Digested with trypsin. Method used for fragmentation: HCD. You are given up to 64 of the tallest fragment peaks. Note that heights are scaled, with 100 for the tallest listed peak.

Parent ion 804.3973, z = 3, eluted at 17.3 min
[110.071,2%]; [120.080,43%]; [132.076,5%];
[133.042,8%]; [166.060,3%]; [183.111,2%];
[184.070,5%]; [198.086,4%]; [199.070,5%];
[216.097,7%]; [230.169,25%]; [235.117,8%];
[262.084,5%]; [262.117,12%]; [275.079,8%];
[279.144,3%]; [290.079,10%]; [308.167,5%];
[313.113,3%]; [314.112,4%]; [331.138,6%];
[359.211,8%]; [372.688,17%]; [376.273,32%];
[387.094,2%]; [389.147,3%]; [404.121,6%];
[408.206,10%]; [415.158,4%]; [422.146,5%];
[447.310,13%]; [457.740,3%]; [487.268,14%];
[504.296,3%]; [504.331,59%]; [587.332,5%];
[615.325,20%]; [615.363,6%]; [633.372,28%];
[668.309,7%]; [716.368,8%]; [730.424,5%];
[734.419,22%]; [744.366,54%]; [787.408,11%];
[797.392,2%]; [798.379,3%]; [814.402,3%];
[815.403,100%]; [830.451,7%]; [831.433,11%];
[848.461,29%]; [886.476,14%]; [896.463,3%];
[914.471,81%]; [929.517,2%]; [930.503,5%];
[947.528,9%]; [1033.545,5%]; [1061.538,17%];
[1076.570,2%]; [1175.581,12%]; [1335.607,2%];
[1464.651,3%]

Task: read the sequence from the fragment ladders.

For precursor m/z 804.3973 and charge 3+: neutral mass 2410.170 Da.

y ladder from the C-terminus, baseline water + proton = 19.018:
y1 376.273: +357.255 = K(+229.16)
y2 447.310: +71.037 = A
y3 504.331: +57.021 = G
y4 633.372: +129.041 = E
y5 734.419: +101.047 = T
y6 848.461: +114.042 = N
y7 947.528: +99.067 = V
y8 1076.570: +129.042 = E
From the last y ion to the intact peptide (MH+): 1334.61 = a gap of unknown composition

b series, read from the N-terminus, starting from a proton (1.007):
b1 359.211: +358.204 = E with the terminal +229.16
b2 487.268: +128.057 = Q
b3 615.325: +128.057 = Q
b4 744.366: +129.041 = E
b5 815.403: +71.037 = A
b6 914.471: +99.068 = V
b7 1061.538: +147.067 = F
b8 1175.581: +114.043 = N
b9 1335.607: +160.026 = C(+57.02)
b10 1464.651: +129.044 = E

The peptide assignment is [TMT6plex]-EQQEAVFNC[Carbamidomethyl]EVNTEGAK[TMT6plex], for which the calculated mass is 2410.184 Da.

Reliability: 99%
Fragment annotation: 120.080 is immonium F; 133.042 is immonium C(cam); 198.086 is NT-H2O internal; 216.097 is NT internal; 230.169 is intact tag; 262.084 is C[Carbamidomethyl]E-CO internal; 262.117 is FN internal; 275.079 is NC[Carbamidomethyl] internal; 290.079 is C[Carbamidomethyl]E internal; 359.211 is b1; 376.273 is y1; 389.147 is C[Carbamidomethyl]EV internal; 404.121 is NC[Carbamidomethyl]E internal; 422.146 is FNC[Carbamidomethyl] internal; 447.310 is y2; 487.268 is b2; 504.331 is y3; 587.332 is a3; 615.325 is b3; 615.363 is y4-H2O; 633.372 is y4; 716.368 is a4; 734.419 is y5; 744.366 is b4; 787.408 is a5; 797.392 is b5-H2O; 798.379 is b5-NH3; 815.403 is b5; 830.451 is y6-H2O; 831.433 is y6-NH3; 848.461 is y6; 886.476 is a6; 896.463 is b6-H2O; 914.471 is b6; 929.517 is y7-H2O; 930.503 is y7-NH3; 947.528 is y7; 1033.545 is a7; 1061.538 is b7; 1076.570 is y8; 1175.581 is b8; 1335.607 is b9; 1464.651 is b10